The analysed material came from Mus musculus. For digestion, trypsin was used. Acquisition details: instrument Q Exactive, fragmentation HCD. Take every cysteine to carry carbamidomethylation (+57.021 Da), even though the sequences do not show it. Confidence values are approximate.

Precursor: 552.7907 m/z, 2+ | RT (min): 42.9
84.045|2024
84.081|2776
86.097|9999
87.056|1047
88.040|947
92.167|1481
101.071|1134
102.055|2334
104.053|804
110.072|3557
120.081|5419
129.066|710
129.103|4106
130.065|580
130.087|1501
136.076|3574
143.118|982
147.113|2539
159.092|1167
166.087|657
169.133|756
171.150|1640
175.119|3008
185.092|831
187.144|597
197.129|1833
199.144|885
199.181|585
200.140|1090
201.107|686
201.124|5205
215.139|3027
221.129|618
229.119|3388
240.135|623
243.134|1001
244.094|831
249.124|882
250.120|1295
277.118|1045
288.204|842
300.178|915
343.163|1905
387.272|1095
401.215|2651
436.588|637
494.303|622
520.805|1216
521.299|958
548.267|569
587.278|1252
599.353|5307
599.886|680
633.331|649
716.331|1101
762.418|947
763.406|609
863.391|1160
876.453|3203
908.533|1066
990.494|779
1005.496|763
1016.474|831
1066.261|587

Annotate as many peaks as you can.
175.119 [y1+ +R]; 288.204 [y2+ +I]; 387.272 [y3+ +V]; 599.353 [y5+ +PD]; 300.178 [y5++]; 762.418 [y6+ +Y]; 876.453 [y7+ +N]; 1005.496 [y8+ +E]; 229.119 [b2+ +VE]; 343.163 [b3+ +N]; 201.124 [a2+]; 84.045 [imm. E-H2O]; 86.097 [imm. L/I]; 87.056 [imm. N]; 88.040 [imm. D]; 102.055 [imm. E]; 136.076 [imm. Y]

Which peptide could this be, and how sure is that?
VENYPDVIR (prob. 99%)

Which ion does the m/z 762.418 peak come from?
At m/z 762.418 the ion is y6+, which denotes the last 6 residues (YPDVIR), charge 1+.

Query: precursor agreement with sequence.
Expected m/z 552.7878; deviation +5.2 ppm.

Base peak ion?
The annotation at m/z 86.097 is imm. L/I, which stands for the immonium ion of leucine or isoleucine.

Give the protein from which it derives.
Exportin-7 (Xpo7, Q9EPK7), residues 349 to 357.